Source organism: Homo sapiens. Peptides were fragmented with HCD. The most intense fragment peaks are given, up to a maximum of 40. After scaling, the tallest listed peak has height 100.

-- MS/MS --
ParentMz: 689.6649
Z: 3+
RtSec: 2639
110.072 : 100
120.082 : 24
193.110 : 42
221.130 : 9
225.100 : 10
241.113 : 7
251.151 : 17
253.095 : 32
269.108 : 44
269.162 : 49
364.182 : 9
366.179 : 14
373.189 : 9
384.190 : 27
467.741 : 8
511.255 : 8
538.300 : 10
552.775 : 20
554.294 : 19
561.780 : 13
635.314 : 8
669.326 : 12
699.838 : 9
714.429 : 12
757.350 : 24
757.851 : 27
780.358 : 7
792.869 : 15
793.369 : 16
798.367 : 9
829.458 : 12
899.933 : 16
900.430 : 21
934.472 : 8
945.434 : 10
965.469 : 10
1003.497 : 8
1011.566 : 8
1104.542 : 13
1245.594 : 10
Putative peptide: HMLRPAGGGGSTFEDAVDHL, probability 99%
PTMs: none
Molecular formula: C88H135N27O29S
Calculated monoisotopic mass: 2065.9640 Da
Precursor mass error: +4.3 ppm
Bonds covered: 12 of 19
Protein's organism: Homo sapiens
Annotation: 269.16 y2 | 384.19 y3 | 554.29 y5 | 669.33 y6 | 798.37 y7 | 945.43 y8 | 965.47 y19²⁺ | 269.11 b2 | 538.30 b4 | 934.47 b10 | 467.74 b10²⁺ | 511.26 b11²⁺ | 561.78 b12²⁺ | 635.31 b13²⁺ | 699.84 b14²⁺ | 757.35 b15²⁺ | 792.87 b16²⁺ | 251.15 y2-H2O | 366.18 y3-H2O | 780.36 y7-H2O | 364.18 b3-H2O | 1003.50 b11-H2O | 1104.54 b12-H2O | 552.78 b12-H2O²⁺ | 241.11 a2 | 225.10 int(DH-CO) | 253.10 int(DH) | 110.07 immonium H | 120.08 immonium F | 757.85 b15²⁺+i | 793.37 b16²⁺+i